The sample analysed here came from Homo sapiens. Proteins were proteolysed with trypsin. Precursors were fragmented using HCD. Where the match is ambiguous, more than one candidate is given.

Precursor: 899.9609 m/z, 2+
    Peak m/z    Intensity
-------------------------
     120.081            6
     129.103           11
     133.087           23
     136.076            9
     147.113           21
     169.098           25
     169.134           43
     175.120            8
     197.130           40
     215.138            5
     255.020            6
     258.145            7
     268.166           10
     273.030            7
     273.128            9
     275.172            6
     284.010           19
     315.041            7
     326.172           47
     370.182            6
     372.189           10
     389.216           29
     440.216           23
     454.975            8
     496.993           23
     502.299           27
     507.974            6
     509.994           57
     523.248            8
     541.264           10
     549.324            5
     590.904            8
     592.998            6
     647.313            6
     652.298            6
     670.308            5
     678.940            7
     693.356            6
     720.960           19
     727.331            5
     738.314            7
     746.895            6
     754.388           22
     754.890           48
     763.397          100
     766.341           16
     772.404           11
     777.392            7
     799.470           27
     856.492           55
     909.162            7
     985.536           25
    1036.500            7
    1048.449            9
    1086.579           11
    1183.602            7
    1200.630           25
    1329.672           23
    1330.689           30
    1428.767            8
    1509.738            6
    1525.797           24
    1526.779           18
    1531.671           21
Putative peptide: (carb)-MVPVENTEGPSLLNQK
Probability correct: 99%
PTMs: carbamylation on the N-terminus | Elemental formula: C76H127N21O27S | Monoisotopic mass: 1797.8931 Da | Error: +7.9 ppm | Explained intensity: 58% | Bond coverage: 11 of 15 | From protein: Solute carrier family 2, facilitated glucose transporter member 12 (SLC2A12, Q8TD20) | Location: 1-16 | Taxon: Homo sapiens
What each peak is: 763.397 = y14^2; 856.492 = y8; 754.890 = y14-NH3^2; 326.172 = int PVE; 169.134 = int VP-CO; 197.130 = int VP; 389.216 = y3; 799.470 = y7; 502.299 = y4; 985.536 = y9; 1200.630 = y11; 1525.797 = y14; 440.216 = int PVEN; 1329.672 = y12; 754.388 = y14-H2O^2; 147.113 = y1; 1086.579 = y10; 129.103 = y1-H2O; 372.189 = y3-NH3; 541.264 = int PVENT; 1183.602 = y11-NH3; 258.145 = y2-NH3; 275.172 = y2; 670.308 = int PVENTE